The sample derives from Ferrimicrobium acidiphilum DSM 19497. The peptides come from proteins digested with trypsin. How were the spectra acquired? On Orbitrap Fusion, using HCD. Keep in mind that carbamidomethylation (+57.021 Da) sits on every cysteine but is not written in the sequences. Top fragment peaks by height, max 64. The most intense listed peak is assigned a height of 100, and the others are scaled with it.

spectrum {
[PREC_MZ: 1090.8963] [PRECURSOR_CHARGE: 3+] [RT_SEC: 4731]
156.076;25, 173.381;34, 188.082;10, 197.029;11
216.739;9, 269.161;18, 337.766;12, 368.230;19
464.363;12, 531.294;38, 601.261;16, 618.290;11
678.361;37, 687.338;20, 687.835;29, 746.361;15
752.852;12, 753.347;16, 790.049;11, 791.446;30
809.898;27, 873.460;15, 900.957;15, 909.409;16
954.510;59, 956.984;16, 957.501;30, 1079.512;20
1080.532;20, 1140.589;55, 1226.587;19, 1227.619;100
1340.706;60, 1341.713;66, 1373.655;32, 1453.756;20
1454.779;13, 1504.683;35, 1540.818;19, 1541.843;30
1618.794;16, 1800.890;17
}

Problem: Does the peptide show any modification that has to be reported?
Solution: No, none.

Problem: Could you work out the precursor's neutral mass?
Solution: The expression (m/z − 1.00728) × 3 evaluates to 3269.667 Da.

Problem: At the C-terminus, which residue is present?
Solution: H (histidine).

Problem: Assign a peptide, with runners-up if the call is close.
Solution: ANLDGFGAYGIFFMLLSILSWYLFYVLH
Match probability: 0.99
Close rivals: none

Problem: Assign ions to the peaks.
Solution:
- 1227.619: y9
- 1341.713: y10 iso1
- 1340.706: y10
- 954.510: y7
- 1140.589: y8
- 531.294: y4
- 678.361: y5
- 1504.683: b14
- 1373.655: b13
- 791.446: y6
- 156.076: y1
- 1079.512: b11
- 1226.587: b12
- 1540.818: y12
- 368.230: y3
- 269.161: y2
- 601.261: b6-NH3
- 909.409: b9
- 618.290: b6